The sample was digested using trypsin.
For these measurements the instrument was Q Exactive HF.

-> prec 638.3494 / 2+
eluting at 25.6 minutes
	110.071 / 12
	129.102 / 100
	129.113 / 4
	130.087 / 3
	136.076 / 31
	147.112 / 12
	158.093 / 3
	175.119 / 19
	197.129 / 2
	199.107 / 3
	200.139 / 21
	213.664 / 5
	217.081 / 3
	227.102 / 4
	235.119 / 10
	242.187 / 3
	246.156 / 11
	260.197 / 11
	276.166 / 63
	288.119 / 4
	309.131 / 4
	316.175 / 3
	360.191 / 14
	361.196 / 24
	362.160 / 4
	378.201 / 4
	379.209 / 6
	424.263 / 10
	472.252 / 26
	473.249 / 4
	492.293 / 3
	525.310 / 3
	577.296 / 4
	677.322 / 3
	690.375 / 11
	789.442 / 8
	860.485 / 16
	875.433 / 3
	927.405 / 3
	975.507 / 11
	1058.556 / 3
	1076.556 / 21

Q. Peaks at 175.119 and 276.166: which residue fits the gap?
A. The gap comes to 101.047. The residue that fits is threonine (T), residue mass 101.048.

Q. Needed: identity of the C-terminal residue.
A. Arginine [R].

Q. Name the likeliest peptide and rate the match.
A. AKTDAVISVDTR - confident, 99%

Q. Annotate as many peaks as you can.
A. Imm-R at 129.113, y1-NH3 at 158.093, y1 at 175.119, b2 at 200.139, int. TD at 217.081, y2 at 276.166, int. TDA at 288.119, y4-H2O at 472.252, y5 at 577.296, y6 at 690.375, y7 at 789.442, y8 at 860.485, y9 at 975.507, y10-H2O at 1058.556, y10 at 1076.556